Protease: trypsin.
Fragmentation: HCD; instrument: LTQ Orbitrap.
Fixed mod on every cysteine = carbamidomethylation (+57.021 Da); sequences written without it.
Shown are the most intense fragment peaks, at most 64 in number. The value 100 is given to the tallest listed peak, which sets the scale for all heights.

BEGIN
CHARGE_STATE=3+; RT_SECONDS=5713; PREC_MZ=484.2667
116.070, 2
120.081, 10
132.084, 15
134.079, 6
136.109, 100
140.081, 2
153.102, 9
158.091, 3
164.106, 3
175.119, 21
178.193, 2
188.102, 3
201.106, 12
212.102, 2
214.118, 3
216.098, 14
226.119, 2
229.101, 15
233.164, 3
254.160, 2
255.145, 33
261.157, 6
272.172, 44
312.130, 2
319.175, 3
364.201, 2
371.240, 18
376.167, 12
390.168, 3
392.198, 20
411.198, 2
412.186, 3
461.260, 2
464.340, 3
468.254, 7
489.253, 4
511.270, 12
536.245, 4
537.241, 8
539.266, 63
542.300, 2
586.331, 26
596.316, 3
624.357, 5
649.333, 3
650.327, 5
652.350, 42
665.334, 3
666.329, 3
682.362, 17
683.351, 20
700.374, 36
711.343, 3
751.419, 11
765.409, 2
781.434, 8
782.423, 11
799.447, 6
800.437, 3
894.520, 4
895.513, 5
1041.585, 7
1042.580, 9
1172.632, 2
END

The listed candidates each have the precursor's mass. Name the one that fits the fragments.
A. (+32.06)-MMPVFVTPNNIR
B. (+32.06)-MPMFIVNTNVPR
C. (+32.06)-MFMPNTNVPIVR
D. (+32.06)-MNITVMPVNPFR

B, i.e. (+32.06)-MPMFIVNTNVPR.

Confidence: 90%
Fragment ions:
F immonium	120.081
a1	136.109
y1-NH3	158.091
b1	164.106
y1	175.119
internal NT-CO	188.102
internal PM-CO	201.106
internal VN	214.118
internal NT	216.098
internal PM	229.101
a2	233.164
y2-H2O	254.160
y2-NH3	255.145
b2	261.157
y2	272.172
a3	364.201
y3	371.240
internal PMF	376.167
b3	392.198
y4-NH3	468.254
internal PMFI	489.253
a4	511.270
b4	539.266
y5	586.331
a5	624.357
b5	652.350
y6-H2O	682.362
y6-NH3	683.351
y6	700.374
b6	751.419
y7-H2O	781.434
y7-NH3	782.423
y7	799.447
y8-H2O	894.520
y9-H2O	1041.585
y9-H2O isotope	1042.580
y10-H2O	1172.632